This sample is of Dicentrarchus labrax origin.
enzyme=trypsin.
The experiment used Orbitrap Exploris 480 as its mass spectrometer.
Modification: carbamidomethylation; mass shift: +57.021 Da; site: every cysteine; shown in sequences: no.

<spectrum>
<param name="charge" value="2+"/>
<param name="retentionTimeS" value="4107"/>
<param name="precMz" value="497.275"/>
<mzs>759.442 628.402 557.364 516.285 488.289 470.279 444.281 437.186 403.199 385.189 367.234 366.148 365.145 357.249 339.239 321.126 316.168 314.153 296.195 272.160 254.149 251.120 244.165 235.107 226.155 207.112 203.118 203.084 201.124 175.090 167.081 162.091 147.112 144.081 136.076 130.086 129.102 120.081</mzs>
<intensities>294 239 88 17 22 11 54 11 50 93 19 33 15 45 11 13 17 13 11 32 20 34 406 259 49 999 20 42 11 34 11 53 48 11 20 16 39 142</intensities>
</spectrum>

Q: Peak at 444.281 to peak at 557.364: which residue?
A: The peaks are 113.083 apart, matching leucine or isoleucine (L/I) with residue mass 113.084.

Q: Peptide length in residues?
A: Number of residues: 9.

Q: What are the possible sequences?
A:
  SFMALSLPK: very strong

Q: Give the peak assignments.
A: {"y1+": 147.11, "y2+": 244.17, "y3+": 357.25, "y4+": 444.28, "y5+": 557.36, "y6+": 628.40, "y7+": 759.44, "b2+": 235.11, "b3+": 366.15, "b4+": 437.19, "y1-H2O+": 129.10, "y1-NH3+": 130.09, "y2-H2O+": 226.16, "y3-H2O+": 339.24, "a2+": 207.11, "int(MA-CO)": 175.09, "int(LS)": 201.12, "int(MA)": 203.08, "int(ALS-H2O)": 254.15, "int(ALS)": 272.16, "int(MAL)": 316.17, "int(MALS)": 403.20, "imm F": 120.08}